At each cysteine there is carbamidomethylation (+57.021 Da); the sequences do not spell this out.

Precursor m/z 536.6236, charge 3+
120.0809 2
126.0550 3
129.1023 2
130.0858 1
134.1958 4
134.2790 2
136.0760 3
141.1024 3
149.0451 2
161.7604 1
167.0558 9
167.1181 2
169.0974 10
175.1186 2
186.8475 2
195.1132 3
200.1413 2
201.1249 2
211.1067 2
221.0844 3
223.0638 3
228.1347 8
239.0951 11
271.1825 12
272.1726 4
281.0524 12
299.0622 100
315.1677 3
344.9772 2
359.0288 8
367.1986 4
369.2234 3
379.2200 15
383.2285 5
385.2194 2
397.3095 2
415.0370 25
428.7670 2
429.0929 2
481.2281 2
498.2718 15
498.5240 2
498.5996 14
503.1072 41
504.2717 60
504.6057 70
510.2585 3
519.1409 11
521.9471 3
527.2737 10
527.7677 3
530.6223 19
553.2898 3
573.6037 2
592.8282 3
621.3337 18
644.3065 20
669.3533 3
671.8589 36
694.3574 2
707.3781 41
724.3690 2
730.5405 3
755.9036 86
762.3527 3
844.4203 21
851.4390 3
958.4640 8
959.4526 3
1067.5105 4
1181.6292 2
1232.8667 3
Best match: PPATGGGLAESELRPR (prob. 0.99)
Mods: none
Mass error: +3.9 ppm
Intensity explained: 48%
Observed mass: 1606.849 Da
Residues the ladder does not order: G6-E10, S11-E12, L13-R14
Ion assignments: a2 at 167.1181; y1 at 175.1186; b2 at 195.1132; internal-GGL at 228.1347; y4++ at 271.1825; y2 at 272.1726; b4 at 367.1986; y6++ at 379.2200; y15+++ at 504.2717; y15+++ iso1 at 504.6057; precursor-H2O+++ at 530.6223; y11++ at 592.8282; y12++ at 621.3337; y13++ at 671.8589; y14++ at 707.3781; y15++ at 755.9036; b12 at 1067.5105

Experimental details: The sample was sourced from Homo sapiens. Digest: trypsin. Tandem mass spectra were obtained by HCD.